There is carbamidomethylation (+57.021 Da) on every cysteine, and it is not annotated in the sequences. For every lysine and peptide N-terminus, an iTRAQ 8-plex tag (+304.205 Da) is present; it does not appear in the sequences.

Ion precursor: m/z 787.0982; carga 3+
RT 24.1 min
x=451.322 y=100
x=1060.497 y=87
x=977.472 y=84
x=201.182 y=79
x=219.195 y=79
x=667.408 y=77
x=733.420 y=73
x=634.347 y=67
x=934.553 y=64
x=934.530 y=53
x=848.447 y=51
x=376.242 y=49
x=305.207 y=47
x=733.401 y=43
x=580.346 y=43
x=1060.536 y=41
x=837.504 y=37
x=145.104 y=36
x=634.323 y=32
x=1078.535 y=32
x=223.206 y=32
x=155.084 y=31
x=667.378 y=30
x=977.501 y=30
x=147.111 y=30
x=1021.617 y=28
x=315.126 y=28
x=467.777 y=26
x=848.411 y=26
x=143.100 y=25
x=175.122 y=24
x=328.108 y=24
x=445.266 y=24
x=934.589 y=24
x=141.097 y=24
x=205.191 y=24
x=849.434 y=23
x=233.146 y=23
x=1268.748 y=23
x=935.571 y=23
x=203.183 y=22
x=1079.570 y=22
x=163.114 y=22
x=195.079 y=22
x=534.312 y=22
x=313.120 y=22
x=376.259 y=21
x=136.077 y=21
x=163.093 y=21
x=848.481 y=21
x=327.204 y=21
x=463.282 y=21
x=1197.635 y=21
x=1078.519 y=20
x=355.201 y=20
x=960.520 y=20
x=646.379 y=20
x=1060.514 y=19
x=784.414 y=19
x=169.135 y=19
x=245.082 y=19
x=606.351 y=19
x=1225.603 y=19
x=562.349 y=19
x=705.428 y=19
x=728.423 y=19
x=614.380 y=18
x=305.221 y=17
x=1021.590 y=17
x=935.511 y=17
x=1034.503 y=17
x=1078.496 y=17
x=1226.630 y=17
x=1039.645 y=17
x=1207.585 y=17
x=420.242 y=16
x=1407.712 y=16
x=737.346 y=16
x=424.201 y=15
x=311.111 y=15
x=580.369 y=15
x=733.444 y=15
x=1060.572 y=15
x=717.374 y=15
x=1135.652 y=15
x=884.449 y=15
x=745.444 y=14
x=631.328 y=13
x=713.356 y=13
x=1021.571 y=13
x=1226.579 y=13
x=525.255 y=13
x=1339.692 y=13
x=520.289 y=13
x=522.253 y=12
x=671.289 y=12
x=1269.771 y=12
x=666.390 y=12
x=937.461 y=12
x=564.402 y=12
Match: ASGNVDETFLSPGISEK (0.99)
PTMs: only the fixed ones; Elemental formula: C89[13C]14H167N25[15N]2O35; Calculated monoisotopic mass: 2358.2528 Da; Cleavages seen: 13 of 16; Measured neutral mass: 2358.273 Da; Residues whose order the peaks leave open: G3-N4, G13-S15
Assigned peaks:
m/z 451.322: y(1)
m/z 580.369: y(2)
m/z 837.504: y(5)
m/z 934.553: y(6)
m/z 467.777: y(6)++
m/z 1021.590: y(7)
m/z 376.242: b(1)
m/z 463.282: b(2)
m/z 634.347: b(4)
m/z 733.420: b(5)
m/z 848.447: b(6)
m/z 977.472: b(7)
m/z 1078.535: b(8)
m/z 1225.603: b(9)
m/z 562.349: y(2)-H2O
m/z 445.266: b(2)-H2O
m/z 1060.514: b(8)-H2O
m/z 1207.585: b(9)-H2O
m/z 1407.712: b(11)-H2O
m/z 606.351: a(4)
m/z 355.201: LSPG internal

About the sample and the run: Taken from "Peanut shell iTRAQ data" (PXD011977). Sample source (organism): Arachis hypogaea. Conditions of this sample: run type: fraction series; material: shell; extract: high-pH reversed-phase peptide fraction; itraq channels: mixed treatment conditions. The proteins were cleaved with trypsin. MS used: TripleTOF 5600.